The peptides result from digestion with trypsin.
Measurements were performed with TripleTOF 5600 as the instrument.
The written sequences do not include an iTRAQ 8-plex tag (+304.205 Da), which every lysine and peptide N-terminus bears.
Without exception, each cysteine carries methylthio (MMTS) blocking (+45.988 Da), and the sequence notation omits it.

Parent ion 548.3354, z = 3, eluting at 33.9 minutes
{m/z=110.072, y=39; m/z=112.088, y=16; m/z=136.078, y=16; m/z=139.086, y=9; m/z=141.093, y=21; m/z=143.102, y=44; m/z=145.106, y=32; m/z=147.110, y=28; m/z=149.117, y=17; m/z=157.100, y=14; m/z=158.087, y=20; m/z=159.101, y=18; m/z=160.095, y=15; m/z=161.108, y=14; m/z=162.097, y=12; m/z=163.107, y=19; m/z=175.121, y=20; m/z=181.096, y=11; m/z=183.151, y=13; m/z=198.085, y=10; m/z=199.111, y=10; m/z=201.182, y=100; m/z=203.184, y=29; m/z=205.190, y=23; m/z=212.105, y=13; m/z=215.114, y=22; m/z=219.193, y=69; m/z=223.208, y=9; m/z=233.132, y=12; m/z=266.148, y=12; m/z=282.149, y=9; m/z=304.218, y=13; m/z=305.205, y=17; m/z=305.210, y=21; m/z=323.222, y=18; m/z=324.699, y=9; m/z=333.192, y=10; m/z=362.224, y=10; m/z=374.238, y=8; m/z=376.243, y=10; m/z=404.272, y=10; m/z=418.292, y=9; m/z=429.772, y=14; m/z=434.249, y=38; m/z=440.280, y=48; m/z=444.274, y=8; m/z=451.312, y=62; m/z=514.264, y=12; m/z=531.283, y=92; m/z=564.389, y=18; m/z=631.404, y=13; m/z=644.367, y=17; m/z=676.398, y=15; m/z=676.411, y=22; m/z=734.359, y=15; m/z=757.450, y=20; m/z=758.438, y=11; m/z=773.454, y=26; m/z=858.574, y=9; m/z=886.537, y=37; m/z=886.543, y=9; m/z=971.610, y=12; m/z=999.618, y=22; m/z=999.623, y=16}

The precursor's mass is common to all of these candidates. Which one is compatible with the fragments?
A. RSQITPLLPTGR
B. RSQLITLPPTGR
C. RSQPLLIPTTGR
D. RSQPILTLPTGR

C

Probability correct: 0.99
Ion assignments: 112.088 [R-17 immonium], 175.121 [y1], 215.114 [y2-17], 266.148 [y5^2+], 305.210 [cleaved tag], 333.192 [y3], 514.264 [y5-17], 531.283 [y5], 644.367 [y6], 676.398 [b3], 757.450 [y7], 773.454 [b4], 886.543 [b5], 999.623 [b6]